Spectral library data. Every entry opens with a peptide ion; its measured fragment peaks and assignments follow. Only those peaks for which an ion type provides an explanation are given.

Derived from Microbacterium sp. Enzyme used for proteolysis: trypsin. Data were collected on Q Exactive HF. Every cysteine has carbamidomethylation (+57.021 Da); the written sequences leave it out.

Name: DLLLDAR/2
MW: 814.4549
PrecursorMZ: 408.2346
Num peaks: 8
86.097 37 imm. L/I
175.118 7 y1
201.123 100 a2
229.118 29 b2
246.156 60 y2
361.184 15 y3
474.266 24 y4
587.355 25 y5
How sure: 99%

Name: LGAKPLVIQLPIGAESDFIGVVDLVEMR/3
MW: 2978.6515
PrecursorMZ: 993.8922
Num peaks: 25
211.145 15 internal PL
242.149 15 b3
268.165 14 internal PIG
306.159 19 y2
310.211 8 internal PLV
435.200 7 y3
468.248 4 internal PIGAE
551.356 4 internal PLVIQ
647.354 22 y5
664.437 7 internal PLVIQL
679.451 25 b7
762.384 19 y6
792.529 18 b8
861.453 32 y7
920.596 17 b9
960.522 15 y8
1017.538 100 y9
1033.678 37 b10
1130.620 27 y10
1277.695 16 y11
1392.710 12 y12
1479.754 22 y13
1608.775 7 y14
1736.869 8 y16
1947.000 12 y18
How sure: 99%

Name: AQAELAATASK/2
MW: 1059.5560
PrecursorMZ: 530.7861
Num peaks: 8
183.077 47 b2-NH3
200.103 100 b2
271.138 11 b3
477.274 12 y5
548.298 20 y6
661.389 12 y7
790.430 18 y8
861.460 68 y9
How sure: 99%

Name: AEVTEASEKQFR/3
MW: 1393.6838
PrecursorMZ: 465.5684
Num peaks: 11
102.055 52 imm. E
173.092 100 a2
175.119 18 y1
201.087 71 b2
450.245 8 y3
548.279 20 y9++
578.341 9 y4
597.811 7 y10++
707.380 6 y5
794.413 27 y6
865.452 44 y7
How sure: 99%